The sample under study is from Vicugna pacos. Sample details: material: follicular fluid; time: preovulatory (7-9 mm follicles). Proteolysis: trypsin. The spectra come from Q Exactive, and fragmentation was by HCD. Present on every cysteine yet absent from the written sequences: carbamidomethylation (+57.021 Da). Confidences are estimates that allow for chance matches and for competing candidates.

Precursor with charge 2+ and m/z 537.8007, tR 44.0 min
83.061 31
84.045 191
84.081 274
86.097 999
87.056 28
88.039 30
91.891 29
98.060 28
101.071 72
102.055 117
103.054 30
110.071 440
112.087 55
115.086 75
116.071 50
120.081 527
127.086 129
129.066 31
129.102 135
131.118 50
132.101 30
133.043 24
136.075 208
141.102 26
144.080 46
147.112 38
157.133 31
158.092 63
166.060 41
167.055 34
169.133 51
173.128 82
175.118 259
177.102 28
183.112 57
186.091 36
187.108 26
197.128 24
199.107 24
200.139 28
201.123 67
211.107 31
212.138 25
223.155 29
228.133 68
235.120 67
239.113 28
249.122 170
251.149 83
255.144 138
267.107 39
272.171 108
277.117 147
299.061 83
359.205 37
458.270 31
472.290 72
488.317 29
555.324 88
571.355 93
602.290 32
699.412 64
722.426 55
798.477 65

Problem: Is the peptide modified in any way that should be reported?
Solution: Negative.

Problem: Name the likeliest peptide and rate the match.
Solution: FEVQVTVPR (confident, 99%)

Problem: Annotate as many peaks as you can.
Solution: 120.081 (F immonium) | 175.118 (y1) | 84.045 (E-H2O immonium) | 249.122 (a2) | 277.117 (b2) | 255.144 (y2-NH3) | 102.055 (E immonium) | 272.171 (y2) | 571.355 (y5) | 101.071 (Q immonium) | 472.290 (y4) | 228.133 (y4-NH3++) | 798.477 (y7) | 699.412 (y6) | 158.092 (y1-NH3) | 112.087 (R-NH3 immonium)

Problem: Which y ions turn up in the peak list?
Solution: y1, y2, y4, y5, y6 and y7.

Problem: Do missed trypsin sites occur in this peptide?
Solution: No site was missed.

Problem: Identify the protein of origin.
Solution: Alpha-2-macroglobulin isoform X1 (A2M, A0ABM5CPB1), residues 256 to 264.

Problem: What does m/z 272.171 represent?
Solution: The annotation at m/z 272.171 is y2, which stands for the last 2 residues (PR), charge 1+.